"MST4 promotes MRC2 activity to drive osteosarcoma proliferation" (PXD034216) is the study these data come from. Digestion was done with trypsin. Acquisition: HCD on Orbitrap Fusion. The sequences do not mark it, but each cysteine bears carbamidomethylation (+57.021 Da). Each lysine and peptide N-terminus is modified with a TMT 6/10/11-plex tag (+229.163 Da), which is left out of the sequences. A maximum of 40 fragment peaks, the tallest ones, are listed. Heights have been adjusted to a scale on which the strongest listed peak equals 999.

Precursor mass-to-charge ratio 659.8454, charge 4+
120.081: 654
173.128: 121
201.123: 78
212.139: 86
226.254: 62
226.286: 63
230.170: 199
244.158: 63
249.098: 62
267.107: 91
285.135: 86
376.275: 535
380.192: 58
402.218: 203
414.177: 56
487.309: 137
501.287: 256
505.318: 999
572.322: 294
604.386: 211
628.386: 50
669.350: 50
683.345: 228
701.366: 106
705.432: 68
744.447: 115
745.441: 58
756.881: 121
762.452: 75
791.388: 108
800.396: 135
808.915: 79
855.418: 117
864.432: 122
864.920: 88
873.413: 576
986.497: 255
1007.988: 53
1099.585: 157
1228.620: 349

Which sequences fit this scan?
- GDVAEGDLIEHFSQFGTVEK [99%]

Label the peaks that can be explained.
120.081 → imm F
173.128 → int. TV-CO
201.123 → int. TV
230.170 → cleaved tag
244.158 → y2-H2O 2+
249.098 → int. EH-H2O
267.107 → int. EH
285.135 → int. HF
376.275 → y1
380.192 → int. IEH
402.218 → b2
414.177 → int. EHF
487.309 → y2-H2O
501.287 → b3
505.318 → y2
572.322 → b4
604.386 → y3
683.345 → b11 2+
701.366 → b5
705.432 → y4
744.447 → y5-H2O
756.881 → b12 2+
762.452 → y5
791.388 → b13-H2O 2+
800.396 → b13 2+
864.432 → b14 2+
873.413 → b7
986.497 → b8
1007.988 → b17-H2O 2+
1099.585 → b9
1228.620 → b10

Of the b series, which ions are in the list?
b2, b3, b4, b5, b7, b8, b9, b10, b11, b12, b13 and b14.

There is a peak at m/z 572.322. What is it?
m/z: 572.322 | Ion: b4 | Description: the first 4 residues (GDVA), charge 1+

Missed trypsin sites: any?
The peptide contains none.